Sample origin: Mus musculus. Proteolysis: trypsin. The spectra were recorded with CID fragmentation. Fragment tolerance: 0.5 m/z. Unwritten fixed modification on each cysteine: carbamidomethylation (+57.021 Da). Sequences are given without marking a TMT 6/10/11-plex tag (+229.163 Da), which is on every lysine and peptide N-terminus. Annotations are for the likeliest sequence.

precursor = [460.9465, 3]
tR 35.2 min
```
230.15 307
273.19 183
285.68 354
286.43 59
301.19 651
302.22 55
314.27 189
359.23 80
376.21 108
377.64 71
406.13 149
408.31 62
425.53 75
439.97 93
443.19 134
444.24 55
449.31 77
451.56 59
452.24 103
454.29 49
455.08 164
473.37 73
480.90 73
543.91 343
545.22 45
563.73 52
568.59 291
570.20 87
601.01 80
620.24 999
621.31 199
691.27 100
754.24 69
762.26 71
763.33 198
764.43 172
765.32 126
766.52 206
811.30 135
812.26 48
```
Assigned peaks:
- y1, 376.21
- y2, 473.37
- y3, 570.20
- y3++, 285.68
- y4++, 314.27
- b5, 754.24
- b5++, 377.64
- b6, 811.30
- b6++, 406.13
- y1-NH3, 359.23
- b2-H2O, 408.31
- a1, 301.19
- b6 isotope, 812.26
Best match: VPQAEGPPK [99%]
Modifications: only the fixed ones; Mass error: -0.1 ppm; Bonds covered: 4 of 8; Protein: Protein scribble homolog (Scrib, Q80U72)